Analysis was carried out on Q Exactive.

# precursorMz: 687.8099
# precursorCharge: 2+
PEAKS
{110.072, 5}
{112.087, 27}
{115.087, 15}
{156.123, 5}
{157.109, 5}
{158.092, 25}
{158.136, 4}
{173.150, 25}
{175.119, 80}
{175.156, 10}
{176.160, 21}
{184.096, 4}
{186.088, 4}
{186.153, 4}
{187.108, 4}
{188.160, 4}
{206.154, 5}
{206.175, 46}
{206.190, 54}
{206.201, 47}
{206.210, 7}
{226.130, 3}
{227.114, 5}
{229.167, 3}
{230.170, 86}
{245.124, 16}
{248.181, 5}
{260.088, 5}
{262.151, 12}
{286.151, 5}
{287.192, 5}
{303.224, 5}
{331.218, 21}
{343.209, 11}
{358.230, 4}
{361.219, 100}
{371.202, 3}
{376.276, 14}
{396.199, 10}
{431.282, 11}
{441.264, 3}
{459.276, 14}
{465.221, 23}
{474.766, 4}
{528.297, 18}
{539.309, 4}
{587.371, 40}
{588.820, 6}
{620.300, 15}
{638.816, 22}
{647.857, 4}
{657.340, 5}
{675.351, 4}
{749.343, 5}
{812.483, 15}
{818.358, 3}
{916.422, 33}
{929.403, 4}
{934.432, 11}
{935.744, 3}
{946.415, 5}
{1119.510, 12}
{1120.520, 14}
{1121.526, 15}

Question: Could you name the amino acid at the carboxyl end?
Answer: Arginine (R)

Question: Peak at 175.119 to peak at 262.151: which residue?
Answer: The interval measures 87.032 and matches serine (S), residue mass 87.032.

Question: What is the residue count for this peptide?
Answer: 10 residues long.

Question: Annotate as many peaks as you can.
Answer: 175.119 y1 +R, 262.151 y2 +S, 361.219 y3 +V, 620.300 y6 +SGD, 749.343 y7 +E, 331.218 b1 +(tmt)-T, 459.276 b2 +Q, 157.109 y1-H2O, 158.092 y1-NH3, 245.124 y2-NH3, 343.209 y3-H2O, 818.358 y8-H3PO4, 946.415 y9-H3PO4, 441.264 b2-H2O, 528.297 b3-H3PO4, 657.340 b4-H3PO4, 916.422 b7-H3PO4, 303.224 a1, 431.282 a2, 638.816 precursor-H3PO4^2+, 187.108 VS internal, 260.088 SGD internal, 112.087 imm R-NH3, 230.170 cleaved tag

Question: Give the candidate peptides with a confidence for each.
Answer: (tmt)-TQS(ph)ESGDVSR, almost certain

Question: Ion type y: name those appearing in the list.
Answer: y1, y2, y3, y6 and y7.